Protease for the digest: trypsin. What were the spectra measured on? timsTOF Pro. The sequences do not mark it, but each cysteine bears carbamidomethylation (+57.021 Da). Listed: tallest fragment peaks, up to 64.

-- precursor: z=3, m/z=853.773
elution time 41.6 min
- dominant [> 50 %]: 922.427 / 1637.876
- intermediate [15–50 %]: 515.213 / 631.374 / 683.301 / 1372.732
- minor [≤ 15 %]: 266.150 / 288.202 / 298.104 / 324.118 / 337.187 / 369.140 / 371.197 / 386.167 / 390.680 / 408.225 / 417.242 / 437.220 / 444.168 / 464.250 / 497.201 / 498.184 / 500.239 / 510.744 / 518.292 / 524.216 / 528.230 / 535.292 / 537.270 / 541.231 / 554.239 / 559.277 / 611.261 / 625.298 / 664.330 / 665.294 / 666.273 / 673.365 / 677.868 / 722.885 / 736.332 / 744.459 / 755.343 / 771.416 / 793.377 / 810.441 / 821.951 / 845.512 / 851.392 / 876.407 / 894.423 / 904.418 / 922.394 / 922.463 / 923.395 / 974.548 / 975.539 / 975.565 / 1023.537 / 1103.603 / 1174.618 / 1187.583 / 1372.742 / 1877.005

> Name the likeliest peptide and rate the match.
QDAAEPAPAAPPAPTAEETLLTEIR
Estimated confidence: secure
Other possibilities: n/a

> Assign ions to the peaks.
ion	m/z
int PAP	266.150
y2	288.202
b3-NH3	298.104
int PAPA	337.187
b4-NH3	369.140
b4	386.167
int PAPAA	408.225
y3	417.242
int PPAPT	464.250
b5-H2O	497.201
b5-NH3	498.184
b5	515.213
y4	518.292
int PTAEE	528.230
y5	631.374
b7-H2O	665.294
b7-NH3	666.273
y12-H2O²⁺	677.868
b7	683.301
y6	744.459
y15-H2O²⁺	810.441
y7	845.512
b9	851.392
b10-H2O	904.418
b10	922.427
y8	974.548
y9	1103.603
y10	1174.618
b13	1187.583
y12	1372.732
y15	1637.876
y18	1877.005

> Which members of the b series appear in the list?
b4, b5, b7, b9, b10 and b13.